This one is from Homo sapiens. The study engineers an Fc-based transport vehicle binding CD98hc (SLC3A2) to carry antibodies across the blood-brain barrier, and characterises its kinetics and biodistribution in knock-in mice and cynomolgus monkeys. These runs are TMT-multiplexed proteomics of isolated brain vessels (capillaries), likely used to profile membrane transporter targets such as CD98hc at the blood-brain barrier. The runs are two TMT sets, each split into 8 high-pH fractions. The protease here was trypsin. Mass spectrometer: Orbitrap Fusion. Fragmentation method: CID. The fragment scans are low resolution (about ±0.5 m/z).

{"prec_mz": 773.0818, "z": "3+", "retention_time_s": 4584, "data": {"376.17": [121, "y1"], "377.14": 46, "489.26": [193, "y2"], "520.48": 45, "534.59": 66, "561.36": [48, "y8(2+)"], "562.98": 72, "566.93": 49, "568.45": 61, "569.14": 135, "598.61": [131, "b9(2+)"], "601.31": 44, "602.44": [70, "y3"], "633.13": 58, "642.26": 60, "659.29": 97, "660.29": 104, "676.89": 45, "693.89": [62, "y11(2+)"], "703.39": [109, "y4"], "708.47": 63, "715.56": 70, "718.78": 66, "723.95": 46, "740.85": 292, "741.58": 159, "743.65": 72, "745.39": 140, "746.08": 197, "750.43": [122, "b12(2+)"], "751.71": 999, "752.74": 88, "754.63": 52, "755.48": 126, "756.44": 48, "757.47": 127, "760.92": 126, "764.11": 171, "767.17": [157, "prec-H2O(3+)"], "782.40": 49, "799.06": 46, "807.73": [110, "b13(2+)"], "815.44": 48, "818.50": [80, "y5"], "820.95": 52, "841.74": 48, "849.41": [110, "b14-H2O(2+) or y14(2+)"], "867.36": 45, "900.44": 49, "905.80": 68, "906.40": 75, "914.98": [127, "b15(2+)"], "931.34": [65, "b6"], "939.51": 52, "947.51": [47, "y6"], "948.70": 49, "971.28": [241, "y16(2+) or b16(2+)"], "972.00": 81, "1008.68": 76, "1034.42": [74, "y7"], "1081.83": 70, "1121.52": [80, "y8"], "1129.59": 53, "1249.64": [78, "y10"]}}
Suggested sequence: (tmt)-M(ox)PFPVNHGASSEDTLLK(tmt) - very high
Modified residues: a TMT 6/10/11-plex tag on the N-terminus, oxidation on M1 and a TMT 6/10/11-plex tag on K17
Elemental formula: C97[13C]8H167N23[15N]2O31S
Calculated monoisotopic mass: 2316.2190 Da
Share of listed intensity explained: 31%
Protein match: Ubiquitin carboxyl-terminal hydrolase isozyme L1 (UCHL1, P09936)
Residues: 179-195
Protein's organism: Homo sapiens
Precursor neutral mass: 2316.224 Da
Stretches of unproven order: M1-N6, G8-A9